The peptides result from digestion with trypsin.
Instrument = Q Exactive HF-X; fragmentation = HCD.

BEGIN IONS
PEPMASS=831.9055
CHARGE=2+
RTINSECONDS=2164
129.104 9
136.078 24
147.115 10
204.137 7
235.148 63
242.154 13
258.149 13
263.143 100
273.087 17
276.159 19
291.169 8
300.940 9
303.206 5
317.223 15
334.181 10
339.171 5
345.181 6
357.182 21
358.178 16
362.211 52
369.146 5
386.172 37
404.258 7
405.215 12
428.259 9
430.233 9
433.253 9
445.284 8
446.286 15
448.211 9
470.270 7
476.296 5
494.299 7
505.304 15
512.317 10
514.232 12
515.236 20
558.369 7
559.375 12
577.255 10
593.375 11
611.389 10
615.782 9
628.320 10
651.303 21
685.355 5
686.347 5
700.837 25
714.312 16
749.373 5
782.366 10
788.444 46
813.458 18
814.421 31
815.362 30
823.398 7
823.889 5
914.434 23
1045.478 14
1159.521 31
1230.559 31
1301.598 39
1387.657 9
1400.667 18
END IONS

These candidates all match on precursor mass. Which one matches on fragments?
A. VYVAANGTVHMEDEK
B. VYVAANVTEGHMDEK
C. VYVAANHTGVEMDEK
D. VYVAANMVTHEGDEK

The answer is D.

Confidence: 99%
Explained peaks: 263.14 is b2 | 235.15 is a2 | 362.21 is b3 | 1301.60 is y12 | 1159.52 is y10 | 1230.56 is y11 | 815.36 is y7 | 700.84 is y13 2+ | 136.08 is immonium Y | 914.43 is y8 | 651.30 is y12 2+ | 276.16 is y2 | 1400.67 is y13 | 714.31 is y6 | 1045.48 is y9 | 242.15 is VAA internal | 258.15 is y2-H2O | 514.23 is y9-H2O 2+ | 577.26 is y5 | 147.12 is y1 | 782.37 is y14 2+ | 334.18 is YVA internal | 433.25 is b4 | 129.10 is y1-H2O | 448.21 is y4 | 1387.66 is b13 | 615.78 is y11 2+ | 823.40 is precursor-NH3 2+ | 749.37 is b7